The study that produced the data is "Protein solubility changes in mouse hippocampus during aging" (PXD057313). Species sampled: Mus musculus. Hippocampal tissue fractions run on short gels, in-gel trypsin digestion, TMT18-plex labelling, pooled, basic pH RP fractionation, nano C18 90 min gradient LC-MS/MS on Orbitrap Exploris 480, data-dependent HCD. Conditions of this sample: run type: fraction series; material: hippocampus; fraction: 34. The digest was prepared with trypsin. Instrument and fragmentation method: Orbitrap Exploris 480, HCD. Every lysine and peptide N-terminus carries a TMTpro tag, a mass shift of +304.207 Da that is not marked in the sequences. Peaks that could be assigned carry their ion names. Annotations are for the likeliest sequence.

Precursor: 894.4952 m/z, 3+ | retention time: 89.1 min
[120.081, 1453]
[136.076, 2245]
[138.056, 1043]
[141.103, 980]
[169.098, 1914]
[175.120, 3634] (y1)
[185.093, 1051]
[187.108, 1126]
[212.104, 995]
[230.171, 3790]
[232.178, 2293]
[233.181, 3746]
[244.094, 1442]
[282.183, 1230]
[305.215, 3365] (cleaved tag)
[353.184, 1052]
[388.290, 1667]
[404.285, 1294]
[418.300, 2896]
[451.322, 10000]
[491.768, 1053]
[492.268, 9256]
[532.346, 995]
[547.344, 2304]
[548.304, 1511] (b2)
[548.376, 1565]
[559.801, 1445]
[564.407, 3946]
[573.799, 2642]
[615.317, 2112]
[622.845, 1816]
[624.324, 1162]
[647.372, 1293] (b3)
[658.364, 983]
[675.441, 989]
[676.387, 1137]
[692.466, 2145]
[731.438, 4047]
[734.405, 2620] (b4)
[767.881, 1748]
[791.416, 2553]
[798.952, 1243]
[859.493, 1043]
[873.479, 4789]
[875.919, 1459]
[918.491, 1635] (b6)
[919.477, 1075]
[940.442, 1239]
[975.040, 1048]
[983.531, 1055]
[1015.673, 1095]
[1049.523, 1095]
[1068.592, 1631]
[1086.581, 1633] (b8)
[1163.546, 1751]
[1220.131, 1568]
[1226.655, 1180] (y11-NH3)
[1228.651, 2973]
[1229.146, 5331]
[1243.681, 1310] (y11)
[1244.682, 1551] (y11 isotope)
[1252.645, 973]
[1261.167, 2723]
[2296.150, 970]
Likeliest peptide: QDVSPSPAPALAPASTSVEQLRR
How sure: good, 90%
Mods: only the fixed ones
Stretches of unproven order: Q1-D2, P5-S6, P7-A8, P9-A12, P13-R22